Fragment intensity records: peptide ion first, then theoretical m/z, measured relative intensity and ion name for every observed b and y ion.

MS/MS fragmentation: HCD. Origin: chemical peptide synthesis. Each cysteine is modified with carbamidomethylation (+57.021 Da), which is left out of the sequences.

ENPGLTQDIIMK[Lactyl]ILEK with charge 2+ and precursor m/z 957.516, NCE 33
147.113 366 y1
244.093 524 b2
276.155 385 y2
341.146 44 b3
389.239 726 y3
398.167 329 b4
502.324 448 y4
511.251 145 b5
612.299 573 b6
702.440 521 y5
787.447 77 y13^2
833.480 672 y6
835.974 999 y14^2
884.464 77 b15^2
946.564 771 y7
1059.648 424 y8
1174.675 611 y9
1302.734 488 y10
1403.781 906 y11
1516.865 115 y12
1573.887 166 y13
1670.940 103 y14

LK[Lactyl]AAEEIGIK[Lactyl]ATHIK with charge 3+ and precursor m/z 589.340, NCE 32
147.113 344 y1
260.197 183 y2
285.174 17 y5^2
293.166 50 b5^2
314.207 430 b2
357.687 60 b6^2
385.232 512 y6^2
397.256 216 y3
441.774 101 y7^2
442.740 19 b8^2
456.282 157 b4
470.285 279 y8^2
498.303 317 y4
526.827 111 y9^2
569.341 426 y5
585.324 172 b5
691.388 42 y12^2
714.367 485 b6
726.906 132 y13^2
769.457 999 y6
826.965 37 y14^2
882.541 140 y7
884.472 106 b8
939.562 462 y8
1052.646 43 y9

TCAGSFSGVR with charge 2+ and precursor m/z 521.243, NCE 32
175.119 175 y1
262.086 323 b2
274.187 8 y2
326.674 4 y6^2
331.209 38 y3
333.123 39 b3
390.144 12 b4
418.241 95 y4
470.719 46 y9^2
565.309 143 y5
652.341 91 y6
709.363 519 y7
780.400 999 y8
940.431 45 y9

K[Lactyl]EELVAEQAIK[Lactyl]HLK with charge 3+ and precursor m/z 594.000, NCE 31
147.113 530 y1
260.197 252 y2
299.190 73 y4^2
330.166 634 b2
336.184 28 b5^2
355.732 46 y5^2
397.256 540 y3
436.224 167 b7^2
455.279 157 y7^2
459.209 583 b3
519.801 154 y8^2
535.772 22 b9^2
555.319 305 y9^2
572.293 637 b4
597.372 598 y4
604.854 161 y10^2
661.396 50 y11^2
671.361 469 b5
692.372 57 b11^2
710.456 634 y5
725.917 223 y12^2
742.398 291 b6
781.493 999 y6
790.438 42 y13^2
871.441 51 b7
909.552 401 y7
999.499 24 b8
1038.594 275 y8
1070.536 172 b9
1109.631 245 y9
1183.620 11 b10
1208.700 42 y10
1321.784 17 y11

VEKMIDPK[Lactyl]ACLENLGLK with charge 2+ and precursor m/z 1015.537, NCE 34
147.113 437 y1
229.118 127 b2
260.197 123 y2
317.218 91 y3
357.213 999 b3
716.365 64 b6
1713.855 96 b14

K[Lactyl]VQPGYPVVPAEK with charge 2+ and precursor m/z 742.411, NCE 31
147.113 309 y1
276.155 130 y2
300.192 718 b2
347.193 69 y3
428.250 421 b3
444.245 999 y4
471.258 5 b8^2
528.790 20 y10^2
543.314 225 y5
582.325 13 b5
592.819 18 y11^2
642.382 23 y6
739.435 497 y7
902.498 32 y8
941.509 8 b8
1040.578 10 b9
1056.572 536 y10
1184.631 16 y11

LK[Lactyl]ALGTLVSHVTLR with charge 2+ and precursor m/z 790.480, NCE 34
175.119 284 y1
288.203 53 y2
314.207 603 b2
385.245 621 b3
389.251 88 y3
488.319 68 y4
498.329 35 b4
555.350 23 b5
598.362 37 y11^2
625.378 124 y5
633.880 65 y12^2
712.410 308 y6
733.938 36 y13^2
811.478 333 y7
924.562 244 y8
1025.610 192 y9
1082.632 858 y10
1092.641 33 b10
1195.716 460 y11
1266.753 999 y12

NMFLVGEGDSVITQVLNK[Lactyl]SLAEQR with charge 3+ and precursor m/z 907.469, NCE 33
175.119 999 y1
246.091 286 b2
303.178 277 y2
393.159 610 b3
432.220 230 y3
503.257 344 y4
616.341 156 y5
703.373 498 y6
879.491 754 y15^2
1017.532 417 y8
1130.616 337 y9
1357.743 187 y11

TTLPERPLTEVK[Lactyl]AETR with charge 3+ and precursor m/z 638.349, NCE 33
175.119 56 y1
203.103 117 b2
276.167 101 y2
338.685 14 y5^2
388.219 14 y6^2
405.209 22 y3
476.246 65 y4
676.362 88 y5
686.383 43 y11^2
698.383 16 b6
750.904 39 y12^2
775.431 44 y6
795.436 7 b7
799.431 999 y13^2
855.973 262 y14^2
904.473 22 y7
906.497 31 y15^2
908.520 6 b8
1005.521 19 y8
1138.610 16 b10
1215.658 74 y10
1237.679 7 b11

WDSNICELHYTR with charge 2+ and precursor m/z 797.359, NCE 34
175.119 999 y1
276.167 223 y2
302.114 186 b2
389.146 91 b3
439.230 333 y3
489.727 35 y7^2
503.188 39 b4
576.289 417 y4
646.806 43 y10^2
689.373 278 y5
704.320 34 y11^2
818.416 217 y6
978.446 970 y7
1091.530 263 y8
1205.573 174 y9
1292.605 365 y10
1407.632 189 y11
1419.600 259 b11

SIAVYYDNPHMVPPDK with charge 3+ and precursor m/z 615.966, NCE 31
147.113 440 y1
180.100 17 y3^2
201.123 956 b2
262.140 114 y2
272.160 478 b3
359.193 229 y3
371.229 139 b4
412.210 153 y7^2
456.245 999 y4
460.737 39 y8^2
517.758 55 y9^2
555.314 115 y5
575.271 158 y10^2
646.292 15 b11^2
656.803 220 y11^2
686.354 134 y6
738.335 348 y12^2
787.869 30 y13^2
823.388 104 y14^2
920.466 111 y8
1034.509 52 y9
1149.536 65 y10
1312.599 96 y11
1475.662 51 y12